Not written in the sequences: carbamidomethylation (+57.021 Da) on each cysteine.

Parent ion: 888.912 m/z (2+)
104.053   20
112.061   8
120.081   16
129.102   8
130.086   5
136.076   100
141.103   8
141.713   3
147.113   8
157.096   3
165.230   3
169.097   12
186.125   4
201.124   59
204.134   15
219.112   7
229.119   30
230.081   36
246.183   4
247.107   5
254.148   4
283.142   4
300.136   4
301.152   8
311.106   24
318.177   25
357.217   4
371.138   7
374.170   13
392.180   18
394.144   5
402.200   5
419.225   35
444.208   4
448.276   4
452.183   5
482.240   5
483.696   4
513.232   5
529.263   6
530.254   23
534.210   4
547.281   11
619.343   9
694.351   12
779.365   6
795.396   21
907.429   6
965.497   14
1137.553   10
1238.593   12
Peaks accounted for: y1 at 147.113, y2 at 204.134, y3 at 318.177, y4 at 419.225, y5 at 547.281, y6 at 694.351, y7 at 795.396, y9 at 965.497, y11 at 1137.553, y12 at 1238.593, b2 at 229.119, b3 at 392.180, y1-H2O at 129.102, y1-NH3 at 130.086, y2-H2O at 186.125, y3-NH3 at 301.152, y4-NH3 at 402.200, y5-NH3 at 530.254, b3-H2O at 374.170, a2 at 201.124, int. YM[+15.9949] at 311.106, Imm-M at 104.053, Imm-F at 120.081, Imm-Y at 136.076
Rank 1: DIYM[+15.9949]TGDGLTFQTNGK (99%)
Backbone bonds with an ion: 12 of 15

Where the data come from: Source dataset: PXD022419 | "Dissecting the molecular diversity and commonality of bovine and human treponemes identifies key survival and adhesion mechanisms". Recorded for this sample: organism: Treponema pedis; material: cell pellet. Protease for the digest: trypsin. The instrument used was Q Exactive.